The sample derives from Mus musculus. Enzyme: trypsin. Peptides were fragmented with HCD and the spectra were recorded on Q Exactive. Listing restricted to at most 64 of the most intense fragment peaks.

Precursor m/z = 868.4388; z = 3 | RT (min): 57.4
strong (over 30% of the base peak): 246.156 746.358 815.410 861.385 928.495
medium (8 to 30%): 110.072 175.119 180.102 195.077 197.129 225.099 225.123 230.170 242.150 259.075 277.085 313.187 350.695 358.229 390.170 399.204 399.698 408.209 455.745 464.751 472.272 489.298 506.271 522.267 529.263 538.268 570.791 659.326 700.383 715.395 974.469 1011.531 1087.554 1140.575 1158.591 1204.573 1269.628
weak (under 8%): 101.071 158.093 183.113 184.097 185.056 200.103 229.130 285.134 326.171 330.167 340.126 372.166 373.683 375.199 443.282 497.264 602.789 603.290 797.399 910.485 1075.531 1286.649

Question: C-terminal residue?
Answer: Arginine (R).

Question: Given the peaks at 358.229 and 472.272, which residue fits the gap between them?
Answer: Subtraction gives 114.043, which matches the residue mass of asparagine (N) (114.043).

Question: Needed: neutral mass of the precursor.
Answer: 2602.295 Da, where the mass equals 3 times (m/z − 1.00728).

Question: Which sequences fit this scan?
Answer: (tmt)-QNK(succ)DLM(ox)ELQALIDSHFEAR (probable)

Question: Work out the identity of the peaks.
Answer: 101.07 immonium Q, 110.07 immonium H, 158.09 y1-NH3, 175.12 y1, 200.10 internal-QA, 225.10 internal-SH, 229.13 y2-NH3, 230.17 whole tag, 242.15 internal-LQ, 246.16 y2, 259.08 internal-M(ox)E-H2O, 277.09 internal-M(ox)E, 285.13 internal-HF, 313.19 internal-LQA, 330.17 y5++, 340.13 internal-DSH, 350.70 b3++, 358.23 b1, 372.17 internal-SHF, 373.68 y6++, 375.20 y3, 390.17 internal-LM(ox)E, 399.20 b4-H2O++, 399.70 b4-NH3++, 408.21 b4++, 455.75 b5-H2O++, 464.75 b5++, 472.27 b2, 522.27 y4, 529.26 b6-H2O++, 538.27 b6++, 570.79 y10-H2O++, 602.79 b7++, 603.29 b7++ M+1, 659.33 y5, 700.38 b3, 746.36 y6, 797.40 b4-H2O, 815.41 b4, 861.39 y7, 910.49 b5-H2O, 928.50 b5, 974.47 y8, 1011.53 b6-CH4SO, 1075.53 b6, 1087.55 y9, 1140.58 y10-H2O, 1158.59 y10, 1204.57 b7, 1269.63 y11-NH3, 1286.65 y11

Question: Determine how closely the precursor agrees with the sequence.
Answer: The expected m/z is 868.4373, making the error +1.8 ppm.

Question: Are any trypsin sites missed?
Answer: The peptide contains none.